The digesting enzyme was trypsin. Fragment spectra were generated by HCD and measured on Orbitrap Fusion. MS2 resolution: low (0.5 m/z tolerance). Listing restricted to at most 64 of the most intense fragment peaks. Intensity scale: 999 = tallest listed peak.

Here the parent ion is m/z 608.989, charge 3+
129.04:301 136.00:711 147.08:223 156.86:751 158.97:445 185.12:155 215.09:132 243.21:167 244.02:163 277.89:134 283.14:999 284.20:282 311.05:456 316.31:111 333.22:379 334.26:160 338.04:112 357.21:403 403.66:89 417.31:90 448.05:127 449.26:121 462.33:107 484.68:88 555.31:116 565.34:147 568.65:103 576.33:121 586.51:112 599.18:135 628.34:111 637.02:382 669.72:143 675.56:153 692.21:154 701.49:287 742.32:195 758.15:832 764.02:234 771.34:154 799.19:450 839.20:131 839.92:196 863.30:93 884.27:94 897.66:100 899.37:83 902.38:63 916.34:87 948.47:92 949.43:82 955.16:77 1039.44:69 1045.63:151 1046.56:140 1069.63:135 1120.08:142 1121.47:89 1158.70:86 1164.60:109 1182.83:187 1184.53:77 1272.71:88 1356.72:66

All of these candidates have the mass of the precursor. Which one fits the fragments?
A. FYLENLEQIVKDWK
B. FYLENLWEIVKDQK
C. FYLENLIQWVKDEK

A, FYLENLEQIVKDWK. The b and y ions that match come to 16 for A, 10 for B and 10 for C.

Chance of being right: 0.99
Fragment ions:
129.04 → y1-18
136.00 → Y immonium
147.08 → y1
158.97 → W immonium
283.14 → a2
311.05 → b2
333.22 → y2
448.05 → y3
576.33 → y4
637.02 → y10^2
675.56 → y5
701.49 → y11^2
758.15 → y12^2
771.34 → y6-17
839.92 → b13^2 or y13^2
916.34 → y7
1045.63 → y8
1158.70 → y9
1272.71 → y10